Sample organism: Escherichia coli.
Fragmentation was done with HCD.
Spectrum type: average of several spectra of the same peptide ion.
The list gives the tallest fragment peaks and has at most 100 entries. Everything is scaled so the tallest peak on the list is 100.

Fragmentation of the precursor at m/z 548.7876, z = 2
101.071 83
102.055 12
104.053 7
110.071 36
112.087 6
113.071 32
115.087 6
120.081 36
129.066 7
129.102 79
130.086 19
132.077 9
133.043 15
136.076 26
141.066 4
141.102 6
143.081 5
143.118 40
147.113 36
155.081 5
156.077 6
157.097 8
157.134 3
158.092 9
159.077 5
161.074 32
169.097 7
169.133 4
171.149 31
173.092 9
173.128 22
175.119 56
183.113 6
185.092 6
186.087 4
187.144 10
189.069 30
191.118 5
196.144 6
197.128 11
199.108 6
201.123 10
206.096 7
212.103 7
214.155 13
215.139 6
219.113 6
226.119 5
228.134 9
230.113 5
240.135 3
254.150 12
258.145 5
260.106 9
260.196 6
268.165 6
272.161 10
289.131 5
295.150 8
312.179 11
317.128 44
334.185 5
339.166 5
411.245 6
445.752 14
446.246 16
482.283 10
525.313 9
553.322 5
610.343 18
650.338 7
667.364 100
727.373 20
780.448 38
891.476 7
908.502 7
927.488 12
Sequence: GMQIGGAAVHR (very strong, 99%)
Mods: none | Molecular formula: C45H77N17O13S | Calculated monoisotopic mass: 1095.5607 Da | Protein: UDP-N-acetylenolpyruvoylglucosamine reductase (murB, P08373) | Position in protein: 276-286 | Organism: Escherichia coli
Explained peaks: 175.12 (y1) | 312.18 (y2) | 411.25 (y3) | 482.28 (y4) | 553.32 (y5) | 610.34 (y6) | 667.36 (y7) | 334.19 (y7++) | 780.45 (y8) | 908.50 (y9) | 189.07 (b2) | 317.13 (b3) | 158.09 (y1-NH3) | 295.15 (y2-NH3) | 650.34 (y7-NH3) | 891.48 (y9-NH3) | 446.25 (y9-NH3++) | 161.07 (a2) | 289.13 (a3) | 186.09 (int GGA) | 228.13 (int IGG) | 101.07 (immonium Q) | 104.05 (immonium M) | 110.07 (immonium H) | 112.09 (immonium R-NH3)